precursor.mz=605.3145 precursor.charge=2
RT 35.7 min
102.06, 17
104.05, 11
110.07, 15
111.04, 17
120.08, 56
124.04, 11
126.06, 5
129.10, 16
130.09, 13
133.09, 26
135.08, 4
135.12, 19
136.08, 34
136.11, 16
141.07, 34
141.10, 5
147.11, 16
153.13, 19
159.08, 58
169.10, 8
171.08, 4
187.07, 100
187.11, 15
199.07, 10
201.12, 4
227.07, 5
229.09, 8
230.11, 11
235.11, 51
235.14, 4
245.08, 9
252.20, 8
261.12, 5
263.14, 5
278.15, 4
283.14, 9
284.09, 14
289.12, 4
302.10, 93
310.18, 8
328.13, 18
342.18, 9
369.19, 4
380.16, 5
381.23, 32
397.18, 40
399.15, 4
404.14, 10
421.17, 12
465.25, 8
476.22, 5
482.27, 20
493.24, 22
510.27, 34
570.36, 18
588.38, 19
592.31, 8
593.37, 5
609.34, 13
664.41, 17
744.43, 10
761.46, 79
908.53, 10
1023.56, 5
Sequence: GEDFPANNIVK[+6.0201]
Match confidence: 99%
Modified residues: a heavy SILAC label on K11
Monoisotopic mass: 1208.6133 Da
Precursor mass error: +1.0 ppm
Matched intensity: 59%
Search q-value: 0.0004
Protein match: Translocon-associated protein subunit alpha (Ssr1, Q9CY50)
Species: Mus musculus
Neutral mass: 1208.614 Da
Marked peaks: y1 +K[+6.0201] (153.13), y2 +V (252.20), y5 +NNI (593.37), y6 +A (664.41), y7 +P (761.46), y7++ (381.23), y8 +F (908.53), y9 +D (1023.56), b2 +GE (187.07), b3 +D (302.10), y1-H2O (135.12), y1-NH3 (136.11), y7-NH3 (744.43), b3-H2O (284.09), a2 (159.08), internal PA-CO (141.10), internal PA (169.10), internal ED-H2O (227.07), internal NN (229.09), internal ED (245.08), internal PAN (283.14), internal NNI (342.18), internal PANN (397.18), internal PANNI (510.27), internal PANNIV (609.34), imm E (102.06), imm F (120.08)

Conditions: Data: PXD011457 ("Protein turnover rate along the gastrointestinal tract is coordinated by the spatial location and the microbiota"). Sample source (organism): Mus musculus. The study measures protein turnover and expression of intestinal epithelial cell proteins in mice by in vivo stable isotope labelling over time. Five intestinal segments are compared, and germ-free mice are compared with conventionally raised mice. The peptides come from proteins digested with trypsin. Ion dissociation was performed by HCD.